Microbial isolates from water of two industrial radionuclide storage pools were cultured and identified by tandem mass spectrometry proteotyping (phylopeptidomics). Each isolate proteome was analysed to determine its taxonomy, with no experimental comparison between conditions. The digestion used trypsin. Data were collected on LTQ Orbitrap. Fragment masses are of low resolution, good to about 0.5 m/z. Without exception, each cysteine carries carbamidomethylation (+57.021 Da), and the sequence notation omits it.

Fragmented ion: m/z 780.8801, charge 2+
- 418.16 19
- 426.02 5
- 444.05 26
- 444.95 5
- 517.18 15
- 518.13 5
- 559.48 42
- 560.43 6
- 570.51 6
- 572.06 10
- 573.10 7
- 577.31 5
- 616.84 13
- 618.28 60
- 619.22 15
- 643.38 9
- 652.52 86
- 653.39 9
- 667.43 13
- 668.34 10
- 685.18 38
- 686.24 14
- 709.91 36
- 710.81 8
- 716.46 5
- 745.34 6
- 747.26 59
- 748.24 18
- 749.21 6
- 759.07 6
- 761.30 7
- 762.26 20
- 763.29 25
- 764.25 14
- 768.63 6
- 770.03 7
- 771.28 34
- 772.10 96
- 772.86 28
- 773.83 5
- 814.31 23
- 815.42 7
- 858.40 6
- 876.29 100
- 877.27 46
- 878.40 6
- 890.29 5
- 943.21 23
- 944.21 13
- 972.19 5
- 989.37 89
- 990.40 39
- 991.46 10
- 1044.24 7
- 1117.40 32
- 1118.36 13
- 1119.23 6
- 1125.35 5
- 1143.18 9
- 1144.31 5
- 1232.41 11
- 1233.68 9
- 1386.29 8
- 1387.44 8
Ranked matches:
#1 AADADKLEETVNER	0.99
Mods: none | Formula: C63H105N19O27 | Monoisotopic mass: 1559.7427 Da | Backbone bonds with an ion: 11 of 13 | Precursor neutral mass: 1559.746 Da | Stretches of unproven order: N12-R14
Peak identities:
  418.16 y3
  517.18 y4
  618.28 y5
  747.26 y6
  876.29 y7
  989.37 y8
  1117.40 y9
  559.48 y9^2
  1232.41 y10
  616.84 y10^2
  652.52 y11^2
  709.91 y12^2
  745.34 y13^2
  444.05 b5
  572.06 b6
  685.18 b7
  814.31 b8
  943.21 b9
  1044.24 b10
  858.40 y7-18
  643.38 y11-18^2
  426.02 b5-18
  1125.35 b11-18
  772.10 parent-18^2
  444.95 b5 isotope
  518.13 y4 isotope
  619.22 y5 isotope
  686.24 b7 isotope
  748.24 y6 isotope
  815.42 b8 isotope
  877.27 y7 isotope
  944.21 b9 isotope
  990.40 y8 isotope
  1118.36 y9 isotope